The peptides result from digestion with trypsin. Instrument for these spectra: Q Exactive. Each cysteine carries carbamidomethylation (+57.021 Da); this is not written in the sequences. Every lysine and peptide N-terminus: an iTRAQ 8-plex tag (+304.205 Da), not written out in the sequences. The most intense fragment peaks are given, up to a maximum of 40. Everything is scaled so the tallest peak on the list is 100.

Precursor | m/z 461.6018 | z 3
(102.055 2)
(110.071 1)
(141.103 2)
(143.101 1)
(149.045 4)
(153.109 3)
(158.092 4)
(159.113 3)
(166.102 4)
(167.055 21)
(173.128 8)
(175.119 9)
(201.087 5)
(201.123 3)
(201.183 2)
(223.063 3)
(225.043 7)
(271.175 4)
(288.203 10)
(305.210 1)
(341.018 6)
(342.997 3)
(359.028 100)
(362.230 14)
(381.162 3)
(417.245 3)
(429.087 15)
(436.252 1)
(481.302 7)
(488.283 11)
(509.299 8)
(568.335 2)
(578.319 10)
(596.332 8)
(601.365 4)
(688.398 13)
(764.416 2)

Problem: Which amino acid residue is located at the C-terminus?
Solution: Residue: arginine (R).

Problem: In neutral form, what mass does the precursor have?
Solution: Applying (m/z − 1.00728) × 3 yields 1381.784 Da.

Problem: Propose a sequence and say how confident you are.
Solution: GFSVSLAELR
Conf.: almost certain
Not ruled out: -

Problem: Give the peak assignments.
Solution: {"b_1": 362.230, "y_6": 688.398, "y_4": 488.283, "b_3-H2O": 578.319, "y_2": 288.203, "y_1": 175.119, "b_3": 596.332, "b_2": 509.299, "a_2": 481.302, "y_5": 601.365, "y_2-NH3": 271.175, "y_1-NH3": 158.092, "y_3": 417.245, "immonium E": 102.055, "a_3": 568.335, "b_5-H2O": 764.416, "cleaved tag": 305.210}

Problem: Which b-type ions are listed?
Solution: b1, b2 and b3.

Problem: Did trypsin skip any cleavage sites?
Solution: Missed sites: 0.

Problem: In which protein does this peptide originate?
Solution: Pro-interleukin-16 (A0A977R5J4), residues 629 to 638.

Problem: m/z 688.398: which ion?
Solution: The peak at m/z 688.398 belongs to y_6, i.e. the last 6 residues (SLAELR), charge 1+.